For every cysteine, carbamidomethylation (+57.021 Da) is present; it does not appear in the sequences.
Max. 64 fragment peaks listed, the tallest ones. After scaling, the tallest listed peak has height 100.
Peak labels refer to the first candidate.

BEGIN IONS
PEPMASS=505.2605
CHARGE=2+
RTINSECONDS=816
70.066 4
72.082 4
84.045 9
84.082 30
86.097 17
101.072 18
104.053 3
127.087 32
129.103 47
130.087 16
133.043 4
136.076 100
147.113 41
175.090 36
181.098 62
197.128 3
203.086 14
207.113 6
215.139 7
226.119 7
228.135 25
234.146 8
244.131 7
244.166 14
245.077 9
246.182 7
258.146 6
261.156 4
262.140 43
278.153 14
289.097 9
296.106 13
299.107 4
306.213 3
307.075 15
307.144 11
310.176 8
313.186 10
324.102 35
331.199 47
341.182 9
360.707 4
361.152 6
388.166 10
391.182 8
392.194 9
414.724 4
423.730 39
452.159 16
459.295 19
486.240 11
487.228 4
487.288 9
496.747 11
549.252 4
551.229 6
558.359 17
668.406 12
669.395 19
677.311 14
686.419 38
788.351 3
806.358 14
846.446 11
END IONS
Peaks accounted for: [(147.113, "y1 +K"), (234.146, "y2 +S"), (331.199, "y3 +P"), (459.295, "y4 +K"), (558.359, "y5 +V"), (686.419, "y6 +Q"), (846.446, "y7 +C"), (423.730, "y7^2"), (324.102, "b2 +YC"), (452.159, "b3 +Q"), (551.229, "b4 +V"), (129.103, "y1-H2O"), (130.087, "y1-NH3"), (313.186, "y3-H2O"), (668.406, "y6-H2O"), (669.395, "y6-NH3"), (414.724, "y7-H2O^2"), (296.106, "a2"), (496.747, "parent-NH3^2"), (228.135, "int QV"), (289.097, "int CQ"), (388.166, "int CQV"), (70.066, "P immonium"), (72.082, "V immonium"), (84.045, "Q-NH3 immonium"), (84.082, "K-NH3 immonium"), (101.072, "Q immonium"), (133.043, "C(cam) immonium"), (136.076, "Y immonium")]
Candidates, best first:
1. YCQVKPSK, probability 99%
Molecular formula: C44H72N12O13S
Error: +0.2 ppm
Intensity explained: 59%
Protein: Thiosulfate sulfurtransferase/rhodanese-like domain-containing protein 3 (Tstd3, Q9D0B5)
Species: Mus musculus
Residues the ladder does not order: none

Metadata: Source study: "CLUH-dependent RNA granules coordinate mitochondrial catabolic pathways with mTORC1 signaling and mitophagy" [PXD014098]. The sample derives from Mus musculus. Conditions of this sample: material: primary hepatocytes; genotype: liver-specific Cluh knockout. Proteins were proteolysed with trypsin. Peptides were fragmented with HCD and the spectra were recorded on Q Exactive.